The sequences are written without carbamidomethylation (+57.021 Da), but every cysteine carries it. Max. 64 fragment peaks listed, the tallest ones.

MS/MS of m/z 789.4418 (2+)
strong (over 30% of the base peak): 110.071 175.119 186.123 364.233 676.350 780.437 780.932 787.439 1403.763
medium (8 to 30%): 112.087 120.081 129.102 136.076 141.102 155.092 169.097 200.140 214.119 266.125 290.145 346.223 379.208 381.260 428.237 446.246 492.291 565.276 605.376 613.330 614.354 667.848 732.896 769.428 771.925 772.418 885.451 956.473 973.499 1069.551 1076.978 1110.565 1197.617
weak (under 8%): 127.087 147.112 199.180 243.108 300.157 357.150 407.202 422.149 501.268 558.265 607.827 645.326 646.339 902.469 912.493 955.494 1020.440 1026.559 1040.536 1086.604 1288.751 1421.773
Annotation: 175.119 y1+ +R, 290.145 y2+ +D, 446.246 y3+ +R, 787.439 y6+ +LVE, 902.469 y7+ +D, 973.499 y8+ +A, 607.827 y10++ +QL, 676.350 y11++ +H, 732.896 y12++ +L, 364.233 b3+ +LLH, 492.291 b4+ +Q, 605.376 b5+ +L, 1403.763 b12+, 428.237 y3-H2O+, 558.265 y4-NH3+, 769.428 y6-H2O+, 955.494 y8-H2O+, 956.473 y8-NH3+, 1069.551 y9-NH3+, 1197.617 y10-NH3+, 667.848 y11-NH3++, 346.223 b3-H2O+, 199.180 a2+, 780.437 parent-H2O++, 780.932 parent-NH3++, 266.125 int(HQ), 300.157 int(LAD), 379.208 int(LHQ), 110.071 immonium H, 112.087 immonium R-NH3
Match: LLHQLADLVERDR
Chance of being right: 0.99
Elemental formula: C68H116N22O21; Calculated mass: 1576.8685 Da; Precursor mass error: +0.3 ppm; Explained intensity: 70%; Bonds covered: 10 of 12; From protein: Retinaldehyde dehydrogenase 3 (ALDH1A3, P47895); Location: 99-111; Observed mass: 1576.869 Da; Residues whose order the peaks leave open: L8-E10

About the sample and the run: The sample analysed here came from Homo sapiens. Sample details: material: cell line; strain: OVCA433. Digestion of the proteins employed trypsin. Peptides were fragmented with HCD.